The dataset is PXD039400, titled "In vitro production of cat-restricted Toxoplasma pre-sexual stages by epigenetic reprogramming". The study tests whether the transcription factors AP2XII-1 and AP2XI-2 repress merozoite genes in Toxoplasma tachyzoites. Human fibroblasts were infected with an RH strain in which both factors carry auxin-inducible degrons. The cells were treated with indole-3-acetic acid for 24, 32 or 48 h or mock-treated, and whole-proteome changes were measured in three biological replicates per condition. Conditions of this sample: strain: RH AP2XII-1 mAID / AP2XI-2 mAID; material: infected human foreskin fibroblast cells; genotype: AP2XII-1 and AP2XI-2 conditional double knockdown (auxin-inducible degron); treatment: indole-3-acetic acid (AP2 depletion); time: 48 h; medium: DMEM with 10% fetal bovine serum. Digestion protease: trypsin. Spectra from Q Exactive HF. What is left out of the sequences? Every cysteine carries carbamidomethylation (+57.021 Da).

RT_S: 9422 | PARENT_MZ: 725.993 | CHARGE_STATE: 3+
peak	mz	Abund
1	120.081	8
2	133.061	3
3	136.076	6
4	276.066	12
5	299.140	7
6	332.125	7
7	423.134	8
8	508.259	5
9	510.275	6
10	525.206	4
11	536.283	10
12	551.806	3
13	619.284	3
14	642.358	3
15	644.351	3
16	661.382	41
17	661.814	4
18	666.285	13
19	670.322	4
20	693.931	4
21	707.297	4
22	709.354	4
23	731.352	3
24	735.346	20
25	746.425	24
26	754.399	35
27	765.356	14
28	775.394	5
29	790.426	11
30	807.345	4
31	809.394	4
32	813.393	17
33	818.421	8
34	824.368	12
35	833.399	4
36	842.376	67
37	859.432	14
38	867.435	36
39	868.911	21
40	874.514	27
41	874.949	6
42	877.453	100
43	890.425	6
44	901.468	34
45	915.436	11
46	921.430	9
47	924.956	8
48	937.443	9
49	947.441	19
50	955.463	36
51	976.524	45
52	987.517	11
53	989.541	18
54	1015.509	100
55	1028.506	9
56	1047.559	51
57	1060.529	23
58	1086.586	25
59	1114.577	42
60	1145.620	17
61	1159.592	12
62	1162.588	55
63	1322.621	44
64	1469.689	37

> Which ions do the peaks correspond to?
{"immonium F": 120.081, "b2": 276.066, "b3": 423.134, "y5-NH3": 644.351, "y5": 661.382, "y11 2+": 661.814, "y12 2+": 735.346, "y6": 790.426, "y14 2+": 813.393, "y15-NH3 2+": 868.911, "y7": 877.453, "y8": 976.524, "y9": 1047.559, "y10": 1162.588, "y11": 1322.621, "y12": 1469.689}

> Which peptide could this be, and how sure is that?
DCFQGVFCDAVSEPNKFR, probability 99%